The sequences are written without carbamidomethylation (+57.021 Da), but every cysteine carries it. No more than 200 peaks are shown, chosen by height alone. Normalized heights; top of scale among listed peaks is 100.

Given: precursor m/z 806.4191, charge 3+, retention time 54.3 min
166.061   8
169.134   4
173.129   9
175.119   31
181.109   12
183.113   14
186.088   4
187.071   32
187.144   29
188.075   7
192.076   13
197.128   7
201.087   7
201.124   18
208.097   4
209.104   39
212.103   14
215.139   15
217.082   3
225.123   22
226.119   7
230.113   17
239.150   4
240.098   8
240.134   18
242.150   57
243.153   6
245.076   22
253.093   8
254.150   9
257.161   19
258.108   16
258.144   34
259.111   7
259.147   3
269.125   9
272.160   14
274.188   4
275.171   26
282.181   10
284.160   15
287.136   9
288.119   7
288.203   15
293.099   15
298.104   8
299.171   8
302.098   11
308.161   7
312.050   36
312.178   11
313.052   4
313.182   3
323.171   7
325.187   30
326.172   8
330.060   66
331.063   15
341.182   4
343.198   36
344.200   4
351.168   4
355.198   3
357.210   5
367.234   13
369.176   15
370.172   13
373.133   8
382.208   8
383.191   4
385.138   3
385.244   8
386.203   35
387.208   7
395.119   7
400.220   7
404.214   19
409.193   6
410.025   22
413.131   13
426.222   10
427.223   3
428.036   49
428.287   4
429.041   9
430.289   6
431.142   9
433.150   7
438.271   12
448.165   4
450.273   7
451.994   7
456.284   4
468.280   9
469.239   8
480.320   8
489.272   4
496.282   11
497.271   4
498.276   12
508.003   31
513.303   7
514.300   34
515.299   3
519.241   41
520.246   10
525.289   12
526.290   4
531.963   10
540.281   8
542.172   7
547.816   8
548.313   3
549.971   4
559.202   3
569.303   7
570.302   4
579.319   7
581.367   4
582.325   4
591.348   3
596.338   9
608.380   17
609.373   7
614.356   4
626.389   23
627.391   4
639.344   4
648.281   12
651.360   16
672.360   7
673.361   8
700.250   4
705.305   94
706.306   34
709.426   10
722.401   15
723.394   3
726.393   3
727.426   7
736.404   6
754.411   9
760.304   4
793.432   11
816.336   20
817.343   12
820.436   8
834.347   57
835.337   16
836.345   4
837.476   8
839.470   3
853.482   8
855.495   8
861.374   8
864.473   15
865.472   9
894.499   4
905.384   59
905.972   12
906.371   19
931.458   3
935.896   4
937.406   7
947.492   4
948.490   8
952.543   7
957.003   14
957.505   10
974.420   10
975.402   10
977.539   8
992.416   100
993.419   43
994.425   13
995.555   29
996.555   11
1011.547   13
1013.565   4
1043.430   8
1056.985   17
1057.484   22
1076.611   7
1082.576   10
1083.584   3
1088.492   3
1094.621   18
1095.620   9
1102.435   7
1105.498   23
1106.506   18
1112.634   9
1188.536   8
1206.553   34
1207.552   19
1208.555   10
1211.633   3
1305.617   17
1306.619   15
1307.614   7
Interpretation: LQTLGLTQGTVVTLSAEGEDEQK, high
Mods: none
Chemical formula: C102H173N27O40
Matched intensity: 55%
Bond coverage: 18 of 22
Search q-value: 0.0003
Source protein: Phosphocarrier protein HPr (ptsH, P16481)
Residues: 50-72
Measured neutral mass: 2416.235 Da
Order not fixed by the main ion series: L1-Q2, T7-Q8, G9-T10, Q22-K23
Fragment annotation: 173.129 [internal TV-CO], 183.113 [internal TV-H2O], 186.088 [internal QG], 187.071 [internal EG], 187.144 [internal TL-CO], 188.075 [internal EG M+1], 197.128 [internal TL-H2O], 201.087 [internal AE], 201.124 [internal TV], 212.103 [internal QT-H2O], 215.139 [internal TL], 217.082 [internal ED-CO], 225.123 [b2-NH3], 230.113 [internal QT], 240.098 [internal EQ-H2O], 242.150 [b2], 243.153 [b2 M+1], 245.076 [internal ED], 254.150 [internal TLG-H2O], 257.161 [y2-H2O], 258.108 [internal EQ], 258.144 [y2-NH3], 259.111 [internal EQ M+1], 259.147 [y2-NH3 M+1], 269.125 [internal TQG-H2O], 272.160 [internal TLG], 275.171 [y2], 287.136 [internal TQG], 288.119 [internal SAE], 302.098 [internal GED], 325.187 [b3-H2O], 326.172 [b3-NH3], 343.198 [b3], 344.200 [b3 M+1], 373.133 [internal DEQ], 385.244 [internal TLGL], 386.203 [y3-H2O], 387.208 [y3-H2O M+1], 400.220 [internal QTLG], 404.214 [y3], 428.287 [a4], 431.142 [internal EGED], 438.271 [b4-H2O], 456.284 [b4], 496.282 [b5-NH3], 513.303 [b5], 519.241 [y4], 520.246 [y4 M+1], 608.380 [b6-H2O], 626.389 [b6], 627.391 [b6 M+1], 648.281 [y5], 705.305 [y6], 706.306 [y6 M+1], 709.426 [b7-H2O], 816.336 [y7-H2O], 817.343 [y7-H2O M+1], 834.347 [y7], 837.476 [b8-H2O], 855.495 [b8], 894.499 [b9-H2O], 905.384 [y8], 992.416 [y9], 993.419 [y9 M+1], 994.425 [y9 M+2], 995.555 [b10-H2O], 996.555 [b10-H2O M+1], 1013.565 [b10], 1094.621 [b11-H2O], 1095.620 [b11-H2O M+1], 1105.498 [y10], 1106.506 [y10 M+1], 1112.634 [b11], 1188.536 [y11-H2O], 1206.553 [y11], 1207.552 [y11 M+1], 1208.555 [y11 M+2], 1305.617 [y12], 1306.619 [y12 M+1], 1307.614 [y12 M+2]

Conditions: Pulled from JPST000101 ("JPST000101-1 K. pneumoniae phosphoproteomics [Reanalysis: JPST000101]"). The sample was taken from Klebsiella pneumoniae. Phosphoproteomics of bacteria using a phosphopeptide enrichment protocol designed to identify over 1000 phosphopeptides from a single bacterial sample, used to define serine/threonine phosphorylation motifs. Experimental condition: extract: phosphopeptide enrichment. Protease: trypsin. Tandem mass spectra were obtained on TripleTOF 5600.